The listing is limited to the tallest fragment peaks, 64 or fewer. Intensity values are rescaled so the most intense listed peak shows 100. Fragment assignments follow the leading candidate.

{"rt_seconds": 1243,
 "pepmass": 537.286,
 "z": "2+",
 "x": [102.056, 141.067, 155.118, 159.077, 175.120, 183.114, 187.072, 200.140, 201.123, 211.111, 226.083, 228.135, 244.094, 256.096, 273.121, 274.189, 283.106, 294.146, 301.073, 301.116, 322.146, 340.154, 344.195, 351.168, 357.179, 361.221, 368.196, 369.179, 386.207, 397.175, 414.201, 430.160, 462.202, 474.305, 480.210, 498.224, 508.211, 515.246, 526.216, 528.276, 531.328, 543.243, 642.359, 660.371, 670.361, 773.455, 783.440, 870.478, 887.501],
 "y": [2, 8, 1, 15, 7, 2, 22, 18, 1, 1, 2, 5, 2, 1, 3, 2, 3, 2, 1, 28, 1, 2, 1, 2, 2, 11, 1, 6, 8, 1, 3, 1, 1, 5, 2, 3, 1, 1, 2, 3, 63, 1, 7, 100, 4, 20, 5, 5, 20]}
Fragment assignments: y1 = 175.120 | y2 = 274.189 | y3 = 361.221 | y4 = 474.305 | y5 = 531.328 | y6 = 660.371 | y7 = 773.455 | y8 = 887.501 | b2 = 187.072 | b3 = 301.116 | b4 = 414.201 | b5 = 543.243 | y3-NH3 = 344.195 | y6-H2O = 642.359 | y8-NH3 = 870.478 | b3-H2O = 283.106 | b4-NH3 = 397.175 | b5-NH3 = 526.216 | a2 = 159.077 | a3 = 273.121 | a4 = 386.207 | a5 = 515.246 | p-H2O++ = 528.276 | int LS-H2O = 183.114 | int NI-CO = 200.140 | int LS = 201.123 | int EN-H2O = 226.083 | int NI = 228.135 | int EN = 244.094 | int ENI = 357.179 | imm(E) = 102.056
Proposed sequence: GENIEGLSVR - 99%
Formula: C44H76N14O17 | Calculated mass: 1072.5513 Da | Share of listed intensity explained: 90% | Bonds covered: 8 of 9 | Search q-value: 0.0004 | Specificity: one end was not made by the enzyme

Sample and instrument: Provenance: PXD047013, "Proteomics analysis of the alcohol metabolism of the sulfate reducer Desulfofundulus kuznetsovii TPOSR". The specimen is from Desulfofundulus sp. TPOSR. Proteins were cut into peptides with trypsin. MS2 spectra: HCD, acquired on Orbitrap Exploris 480.